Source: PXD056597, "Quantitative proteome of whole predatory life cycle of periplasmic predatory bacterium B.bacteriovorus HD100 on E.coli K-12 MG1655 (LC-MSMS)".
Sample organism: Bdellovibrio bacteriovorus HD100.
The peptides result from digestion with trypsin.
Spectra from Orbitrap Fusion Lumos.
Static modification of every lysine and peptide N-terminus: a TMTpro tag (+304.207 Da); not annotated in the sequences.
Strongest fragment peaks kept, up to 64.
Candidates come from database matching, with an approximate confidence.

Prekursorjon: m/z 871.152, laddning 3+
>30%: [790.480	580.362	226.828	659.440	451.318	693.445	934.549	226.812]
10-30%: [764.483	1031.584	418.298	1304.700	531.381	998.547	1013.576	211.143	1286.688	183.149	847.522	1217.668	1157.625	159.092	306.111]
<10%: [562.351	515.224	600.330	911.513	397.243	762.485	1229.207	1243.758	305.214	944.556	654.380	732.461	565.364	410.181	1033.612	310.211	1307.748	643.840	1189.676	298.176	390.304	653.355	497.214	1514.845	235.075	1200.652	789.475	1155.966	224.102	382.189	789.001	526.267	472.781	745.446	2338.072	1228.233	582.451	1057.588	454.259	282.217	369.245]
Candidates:
1) LLQMPGSWSPLVSM[Oxidation]AIEK (prob. 99%)
PTMs: oxidation on M14; Molecular formula: C106[13C]14H197N23[15N]4O32S2; Share of listed intensity explained: 76%; Backbone bonds with an ion: 15 of 17; Protein: Methylisocitrate lyase (Bd2502, Q6MKA5); Protein's organism: Bdellovibrio bacteriovorus; Precursor neutral mass: 2610.434 Da; Stretches of unproven order: P5-G6, P10-L11
Peaks accounted for:
mz,ion
159.092,W immonium
183.149,int. PL-28
211.143,int. PL
235.075,int. SM[Oxidation]
298.176,int. SPL
305.214,whole tag
306.111,int. SM[Oxidation]A
310.211,int. PLV
390.304,a1
397.243,int. SPLV
418.298,b1
451.318,y1
515.224,int. PGSWS
531.381,b2
562.351,y2-18
580.362,y2
654.380,y9(2+)
659.440,b3
693.445,y3
762.485,a4
764.483,y4
790.480,b4
847.522,y5-64
911.513,y5
934.549,y6-64
944.556,b6
998.547,y6
1013.576,b7-18
1031.584,b7
1033.612,y7-64
1189.676,a8
1217.668,b8
1243.758,y9-64
1286.688,b9-18
1304.700,b9
1307.748,y9
1514.845,b11